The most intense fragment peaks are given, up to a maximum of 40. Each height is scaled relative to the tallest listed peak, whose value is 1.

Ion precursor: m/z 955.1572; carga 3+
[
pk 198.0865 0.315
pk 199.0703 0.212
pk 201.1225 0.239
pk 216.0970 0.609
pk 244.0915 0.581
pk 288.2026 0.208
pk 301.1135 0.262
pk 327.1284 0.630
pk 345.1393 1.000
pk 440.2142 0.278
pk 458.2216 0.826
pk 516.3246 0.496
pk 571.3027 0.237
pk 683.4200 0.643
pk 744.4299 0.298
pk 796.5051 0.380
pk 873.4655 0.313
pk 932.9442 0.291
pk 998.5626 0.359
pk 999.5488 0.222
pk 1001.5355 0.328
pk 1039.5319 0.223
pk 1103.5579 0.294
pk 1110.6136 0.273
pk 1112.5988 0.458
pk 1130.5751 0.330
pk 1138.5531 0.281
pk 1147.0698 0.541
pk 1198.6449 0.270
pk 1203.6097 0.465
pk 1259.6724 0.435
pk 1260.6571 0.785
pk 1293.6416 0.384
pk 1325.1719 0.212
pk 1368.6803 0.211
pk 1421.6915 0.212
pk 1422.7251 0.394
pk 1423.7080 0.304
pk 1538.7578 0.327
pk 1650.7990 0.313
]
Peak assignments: 516.3246 (y4) | 744.4299 (y6) | 873.4655 (y7) | 1001.5355 (y8) | 1130.5751 (y9) | 1293.6416 (y10) | 1421.6915 (y11) | 1650.7990 (y13) | 1103.5579 (y18²⁺) | 1147.0698 (y19²⁺) | 1203.6097 (y20²⁺) | 216.0970 (b2) | 345.1393 (b3) | 458.2216 (b4) | 571.3027 (b5) | 1138.5531 (y19-NH3²⁺) | 198.0865 (b2-H2O) | 327.1284 (b3-H2O) | 440.2142 (b4-H2O) | 201.1225 (int(LS))
Putative peptide: (cam)-ASELLSEANKLTQQYEQELDNVRK (0.75)
Measured neutral mass: 2862.450 Da

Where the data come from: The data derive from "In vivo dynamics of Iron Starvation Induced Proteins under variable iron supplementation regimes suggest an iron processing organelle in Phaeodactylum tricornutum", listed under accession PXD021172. The sample was sourced from Phaeodactylum tricornutum. The sample: material: cells. Digestion: trypsin. What were the spectra measured on? Q Exactive Plus.